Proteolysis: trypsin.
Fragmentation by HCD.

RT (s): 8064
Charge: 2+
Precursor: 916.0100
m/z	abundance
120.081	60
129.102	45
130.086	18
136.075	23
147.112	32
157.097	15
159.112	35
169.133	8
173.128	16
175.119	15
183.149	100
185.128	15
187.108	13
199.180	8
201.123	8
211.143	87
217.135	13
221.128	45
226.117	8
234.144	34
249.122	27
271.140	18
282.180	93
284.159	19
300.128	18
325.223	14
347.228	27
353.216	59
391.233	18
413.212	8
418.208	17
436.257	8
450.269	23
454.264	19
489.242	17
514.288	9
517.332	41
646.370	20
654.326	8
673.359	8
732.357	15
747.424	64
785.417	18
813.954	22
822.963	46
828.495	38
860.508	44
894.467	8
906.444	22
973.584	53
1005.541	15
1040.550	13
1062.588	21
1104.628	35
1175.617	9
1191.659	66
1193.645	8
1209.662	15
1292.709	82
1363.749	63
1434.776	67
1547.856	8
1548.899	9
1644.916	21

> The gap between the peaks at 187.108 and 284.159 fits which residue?
Gap of 97.051 observed, consistent with residue mass 97.053 for proline (P).

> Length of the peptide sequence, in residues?
A total of 18 residues.

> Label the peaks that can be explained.
129.10 y1-H2O, 130.09 y1-NH3, 147.11 y1, 159.11 a2, 173.13 internal-IS-CO, 183.15 internal-PL-CO, 185.13 internal-LA, 187.11 b2, 201.12 internal-IS, 211.14 internal-PL, 234.14 y2, 282.18 internal-PLA, 284.16 b3, 347.23 y3, 353.22 internal-PLAA, 450.27 b5-H2O, 454.26 internal-PLAAT, 517.33 y5, 646.37 y6, 747.42 y7, 813.95 y16-H2O^2, 822.96 y16^2, 860.51 y8, 973.58 y9, 1104.63 y10, 1191.66 y11, 1292.71 y12, 1363.75 y13, 1434.78 y14, 1547.86 y15, 1644.92 y16

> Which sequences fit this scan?
SVPLAATSMLITQ[Deamidated]GLISK
Match confidence: 0.99
Close rivals: n/a

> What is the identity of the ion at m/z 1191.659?
m/z: 1191.659 | Ion: y11 | Description: the last 11 residues (SMLITQGLISK), charge 1+

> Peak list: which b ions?
b2 and b3.

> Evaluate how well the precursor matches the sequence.
The error is -6.4 ppm, given a calculated m/z of 916.0159.